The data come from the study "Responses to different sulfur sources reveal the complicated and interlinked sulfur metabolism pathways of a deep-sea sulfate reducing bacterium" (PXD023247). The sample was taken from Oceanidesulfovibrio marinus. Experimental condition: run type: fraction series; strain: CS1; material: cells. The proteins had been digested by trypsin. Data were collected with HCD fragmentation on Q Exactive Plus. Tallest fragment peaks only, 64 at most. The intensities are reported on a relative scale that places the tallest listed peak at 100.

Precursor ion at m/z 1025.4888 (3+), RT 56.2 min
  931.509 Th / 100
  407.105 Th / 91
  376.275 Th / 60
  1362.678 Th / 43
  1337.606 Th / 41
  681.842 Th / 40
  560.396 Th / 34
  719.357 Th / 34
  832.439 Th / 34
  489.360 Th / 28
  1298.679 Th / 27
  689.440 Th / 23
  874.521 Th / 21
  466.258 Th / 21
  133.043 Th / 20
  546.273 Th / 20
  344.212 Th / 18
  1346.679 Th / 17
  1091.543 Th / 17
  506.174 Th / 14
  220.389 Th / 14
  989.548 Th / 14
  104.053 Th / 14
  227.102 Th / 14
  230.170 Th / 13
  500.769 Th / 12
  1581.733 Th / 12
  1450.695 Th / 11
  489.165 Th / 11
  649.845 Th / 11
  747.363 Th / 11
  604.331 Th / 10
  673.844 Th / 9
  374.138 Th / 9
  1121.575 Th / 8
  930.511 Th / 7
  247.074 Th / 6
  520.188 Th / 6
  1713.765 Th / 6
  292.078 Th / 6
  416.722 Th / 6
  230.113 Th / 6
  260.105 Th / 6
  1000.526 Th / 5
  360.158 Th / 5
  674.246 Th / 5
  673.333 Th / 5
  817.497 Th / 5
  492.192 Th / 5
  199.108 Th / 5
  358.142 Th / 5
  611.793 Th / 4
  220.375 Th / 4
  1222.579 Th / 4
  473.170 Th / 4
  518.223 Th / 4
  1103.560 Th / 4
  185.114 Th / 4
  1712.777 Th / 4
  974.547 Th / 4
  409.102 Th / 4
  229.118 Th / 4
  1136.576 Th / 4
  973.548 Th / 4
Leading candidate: [+229.1629]-NPYDLVC[+57.0215]MDIMMPEM[+15.9949]DGQEALK[+229.1629]
Certainty: 95%
Mods: a TMT 6/10/11-plex tag on the N-terminus, carbamidomethylation on C7, oxidation on M15 and a TMT 6/10/11-plex tag on K22
Chemical formula: C125[13C]8H214N28[15N]2O42S5
Error: +3.3 ppm
Share of listed intensity explained: 83%
Backbone bonds with an ion: 19 of 21
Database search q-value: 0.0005
Assignments:
376.275 → y1
489.360 → y2
560.396 → y3
689.440 → y4
817.497 → y5
874.521 → y6
989.548 → y7
1136.576 → y8
1362.678 → y10
681.842 → y10^2
747.363 → y11^2
344.212 → b1
604.331 → b3
719.357 → b4
832.439 → b5
931.509 → b6
1091.543 → b7
1222.579 → b8
1337.606 → b9
1450.695 → b10
1581.733 → b11
1712.777 → b12
1298.679 → y10-CH4SO
649.845 → y10-CH4SO^2
673.333 → y10-NH3^2
199.108 → int(PE-CO)
227.102 → int(PE)
229.118 → int(DL)
247.074 → int(MD)
260.105 → int(VC[+57.0215])
292.078 → int(C[+57.0215]M)
358.142 → int(MPE)
360.158 → int(MDI)
374.138 → int(PEM[+15.9949])
407.105 → int(C[+57.0215]MD)
489.165 → int(PEM[+15.9949]D)
506.174 → int(VC[+57.0215]MD)
520.188 → int(C[+57.0215]MDI)
674.246 → int(PEM[+15.9949]DGQ)
104.053 → imm. M
133.043 → imm. C(cam)
230.170 → tag ion